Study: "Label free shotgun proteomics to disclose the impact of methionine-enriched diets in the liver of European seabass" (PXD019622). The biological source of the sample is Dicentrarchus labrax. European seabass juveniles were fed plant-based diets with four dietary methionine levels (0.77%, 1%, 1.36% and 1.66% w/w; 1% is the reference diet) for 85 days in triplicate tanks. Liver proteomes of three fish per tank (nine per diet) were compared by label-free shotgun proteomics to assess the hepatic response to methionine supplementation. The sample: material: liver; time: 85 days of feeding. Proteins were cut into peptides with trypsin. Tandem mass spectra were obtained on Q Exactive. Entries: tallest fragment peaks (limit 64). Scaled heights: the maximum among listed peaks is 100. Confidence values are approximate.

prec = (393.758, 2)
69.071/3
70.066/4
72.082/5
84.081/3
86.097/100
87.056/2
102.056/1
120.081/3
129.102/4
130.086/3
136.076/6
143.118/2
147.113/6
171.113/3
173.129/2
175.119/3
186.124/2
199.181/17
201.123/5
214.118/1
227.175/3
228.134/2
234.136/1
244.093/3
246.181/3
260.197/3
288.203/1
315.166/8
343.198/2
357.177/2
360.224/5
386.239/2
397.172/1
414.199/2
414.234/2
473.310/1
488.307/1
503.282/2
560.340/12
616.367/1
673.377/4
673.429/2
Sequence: ILSINVK (99%)
Elemental formula: C36H67N9O10 | Calculated mass: 785.5011 Da | Residues the ladder does not order: none
Peak identities:
immonium V 72.082
immonium K-NH3 84.081
immonium L/I 86.097
immonium N 87.056
y1-H2O 129.102
y1-NH3 130.086
y1 147.113
int LS-CO 173.129
int NV-CO 186.124
a2 199.181
int LS 201.123
int NV 214.118
b2 227.175
int IN 228.134
y2 246.181
int SIN 315.166
y3-NH3 343.198
y3 360.224
int SINV 414.234
y4 473.310
y5 560.340
y6 673.429